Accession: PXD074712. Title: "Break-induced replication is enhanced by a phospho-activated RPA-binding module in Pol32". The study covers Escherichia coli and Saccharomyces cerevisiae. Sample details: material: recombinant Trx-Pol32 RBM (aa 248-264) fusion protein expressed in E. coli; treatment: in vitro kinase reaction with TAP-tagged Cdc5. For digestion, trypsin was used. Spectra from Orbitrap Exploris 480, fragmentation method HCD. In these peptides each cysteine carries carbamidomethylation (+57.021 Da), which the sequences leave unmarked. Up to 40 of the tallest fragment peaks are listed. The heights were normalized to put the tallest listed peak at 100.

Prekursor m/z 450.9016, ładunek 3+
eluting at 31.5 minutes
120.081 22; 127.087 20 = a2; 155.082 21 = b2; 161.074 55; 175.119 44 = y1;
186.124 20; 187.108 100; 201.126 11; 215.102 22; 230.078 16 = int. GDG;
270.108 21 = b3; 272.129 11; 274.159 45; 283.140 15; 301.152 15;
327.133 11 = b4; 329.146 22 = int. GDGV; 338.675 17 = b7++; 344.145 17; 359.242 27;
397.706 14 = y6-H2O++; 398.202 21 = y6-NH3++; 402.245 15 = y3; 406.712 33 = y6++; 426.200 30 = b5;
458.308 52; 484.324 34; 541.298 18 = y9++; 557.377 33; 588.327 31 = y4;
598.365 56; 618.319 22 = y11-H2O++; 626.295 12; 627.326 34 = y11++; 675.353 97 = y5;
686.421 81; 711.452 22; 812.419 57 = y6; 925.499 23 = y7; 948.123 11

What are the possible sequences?
PGDGVIHSWLNR - 99%

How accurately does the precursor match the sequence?
Theoretical m/z = 450.9020, thus error = -0.8 ppm.